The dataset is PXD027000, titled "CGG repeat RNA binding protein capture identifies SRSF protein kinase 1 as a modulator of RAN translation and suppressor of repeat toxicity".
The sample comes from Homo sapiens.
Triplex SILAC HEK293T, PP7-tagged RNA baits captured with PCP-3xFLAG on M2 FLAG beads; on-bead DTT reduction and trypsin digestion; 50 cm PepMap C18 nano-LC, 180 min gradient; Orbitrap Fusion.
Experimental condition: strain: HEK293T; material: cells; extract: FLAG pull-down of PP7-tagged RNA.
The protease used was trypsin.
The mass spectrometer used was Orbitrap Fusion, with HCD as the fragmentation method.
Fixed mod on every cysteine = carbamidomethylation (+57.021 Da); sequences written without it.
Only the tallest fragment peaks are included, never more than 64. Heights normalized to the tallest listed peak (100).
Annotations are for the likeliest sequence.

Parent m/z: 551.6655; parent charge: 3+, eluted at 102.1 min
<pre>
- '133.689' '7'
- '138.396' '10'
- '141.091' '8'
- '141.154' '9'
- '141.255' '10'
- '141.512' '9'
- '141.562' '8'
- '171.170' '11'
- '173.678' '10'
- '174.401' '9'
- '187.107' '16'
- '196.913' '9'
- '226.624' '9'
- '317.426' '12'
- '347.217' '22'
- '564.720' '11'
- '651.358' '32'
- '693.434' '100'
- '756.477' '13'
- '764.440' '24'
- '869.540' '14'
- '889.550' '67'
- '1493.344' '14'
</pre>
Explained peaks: y6(2+) at 347.217, b6 at 651.358, y6 at 693.434, b7 at 764.440, y8 at 889.550
Ranking:
#1 TK[+8.0142]DGQILPVPNVVVR[+10.0083], probability 0.60
Neutral mass: 1651.975 Da